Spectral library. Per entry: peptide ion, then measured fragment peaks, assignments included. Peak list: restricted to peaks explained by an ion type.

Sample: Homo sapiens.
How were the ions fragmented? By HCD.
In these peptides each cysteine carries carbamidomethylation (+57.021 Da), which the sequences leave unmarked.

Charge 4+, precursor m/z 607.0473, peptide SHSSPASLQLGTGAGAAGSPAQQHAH
[
110.072(0.212) Imm-H
156.077(0.225) y1
169.098(0.119) internal PA
209.103(0.116) y2-18
225.099(0.362) b2
227.115(0.131) y2
242.150(0.157) internal LQ
287.135(0.134) internal GTGA
312.131(0.106) b3
364.174(0.173) y3
375.182(0.222) b8-18^2
381.153(0.148) b4-18
384.189(0.161) b8^2
394.694(0.296) y7^2
399.161(0.169) b4
474.222(0.100) y4-18
475.209(0.119) y4-17
492.235(0.059) y4
549.247(0.129) b6-18
566.269(0.115) y12^2
567.257(0.149) b6
603.271(0.122) y5-17
620.293(0.107) y5
633.312(0.253) internal PAQQHA
636.275(0.775) b7-18
654.284(0.508) b7
691.329(0.131) y6
749.356(0.192) b8-18
767.374(0.213) b8
788.380(1.000) y7
875.413(0.111) y8
877.416(0.126) b9-18
895.426(0.382) b9
914.427(0.058) y9-18
932.431(0.446) y9
1003.470(0.294) y10
1131.523(0.106) y12
]
ID confidence: 99%

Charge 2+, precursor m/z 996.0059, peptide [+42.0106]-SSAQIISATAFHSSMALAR
[
270.109(0.707) b3-18
288.119(0.947) b3
398.165(0.132) b4-18
416.178(0.801) b4
510.260(0.151) y9^2
529.260(0.919) b5
642.352(0.167) b6
872.444(0.291) y8
873.436(0.138) b17^2
1019.509(0.235) y9
1191.597(0.270) y11
1192.590(0.284) y11 M+1
1262.633(0.276) y12
1349.663(1.000) y13
1462.749(0.487) y14
]
ID confidence: 99%